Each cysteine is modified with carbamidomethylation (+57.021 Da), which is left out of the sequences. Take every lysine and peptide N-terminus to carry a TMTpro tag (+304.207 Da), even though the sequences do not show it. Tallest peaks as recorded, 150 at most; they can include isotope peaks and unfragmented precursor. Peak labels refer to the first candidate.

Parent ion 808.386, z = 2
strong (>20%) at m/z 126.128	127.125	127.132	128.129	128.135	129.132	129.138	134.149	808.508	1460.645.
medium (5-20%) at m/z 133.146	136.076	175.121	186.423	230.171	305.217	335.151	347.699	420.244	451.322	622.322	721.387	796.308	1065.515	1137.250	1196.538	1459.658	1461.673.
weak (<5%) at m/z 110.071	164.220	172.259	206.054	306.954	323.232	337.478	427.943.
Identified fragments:
m/z 175.12: y1
m/z 335.15: y2
m/z 796.31: y6
m/z 1196.54: y10
m/z 420.24: b1
m/z 622.32: b3
m/z 721.39: b4
m/z 305.22: tag ion
m/z 126.13: tag reporter
m/z 127.13: tag reporter
m/z 127.13: tag reporter
m/z 128.13: tag reporter
m/z 128.14: tag reporter
m/z 129.13: tag reporter
m/z 129.14: tag reporter
m/z 133.15: tag reporter
m/z 134.15: tag reporter
Call: DMAVVMNSECR, high
Formula: C58[13C]7H111N17[15N]2O22S3 | Bonds covered: 6 of 10 | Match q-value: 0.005 | Protein: Family with sequence similarity 217, member B (Fam217b, A2AJW5) | Neutral mass: 1614.757 Da | Residues whose order the peaks leave open: M2-A3, M6-E9

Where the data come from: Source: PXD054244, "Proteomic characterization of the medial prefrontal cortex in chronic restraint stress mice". The sample analysed here came from Mus musculus. The sample: material: medial prefrontal cortex. The proteins underwent trypsin digestion. Data acquired on Orbitrap Fusion Lumos.